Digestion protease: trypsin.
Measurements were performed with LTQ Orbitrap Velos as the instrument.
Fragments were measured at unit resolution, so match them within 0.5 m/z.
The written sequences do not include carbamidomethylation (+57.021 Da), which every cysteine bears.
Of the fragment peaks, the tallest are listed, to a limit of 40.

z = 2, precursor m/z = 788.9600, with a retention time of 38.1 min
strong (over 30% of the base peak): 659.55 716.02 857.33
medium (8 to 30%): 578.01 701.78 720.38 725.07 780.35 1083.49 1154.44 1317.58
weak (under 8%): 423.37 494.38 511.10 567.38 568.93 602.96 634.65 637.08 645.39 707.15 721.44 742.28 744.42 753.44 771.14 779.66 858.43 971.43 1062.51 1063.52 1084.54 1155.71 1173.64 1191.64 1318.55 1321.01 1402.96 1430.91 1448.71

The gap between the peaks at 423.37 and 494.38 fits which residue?
Taking the difference yields 71.01, in agreement with alanine (A), residue mass 71.04.

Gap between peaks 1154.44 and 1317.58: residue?
It works out to 163.14, which fits tyrosine (Y) (residue mass 163.06).

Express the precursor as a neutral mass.
From (m/z − 1.00728) × 2 we get 1575.905 Da.

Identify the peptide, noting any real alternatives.
KKEERADLIAYLK
Chance of being right: 0.99

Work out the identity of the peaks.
{"423.37": "y3", "494.38": "y4", "578.01": "b10^2+", "659.55": "b11^2+", "716.02": "b12^2+ or y12-H2O^2+", "720.38": "y6", "721.44": "y6 isotope", "725.07": "y12^2+", "742.28": "b6", "857.33": "b7", "858.43": "b7 isotope", "1062.51": "y9", "1083.49": "b9", "1084.54": "b9 isotope", "1154.44": "b10", "1173.64": "y10-H2O", "1191.64": "y10", "1317.58": "b11", "1318.55": "b11 isotope", "1448.71": "y12"}

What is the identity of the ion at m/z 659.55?
m/z 659.55 = b11^2+; the first 11 residues (KKEERADLIAY), charge 2+.

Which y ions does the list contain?
y3, y4, y6, y9, y10 and y12.

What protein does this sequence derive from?
Cytochrome c (CYCS, P99999), residues 88 to 100.

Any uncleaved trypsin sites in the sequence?
3 altogether: after K1, K2 and R5.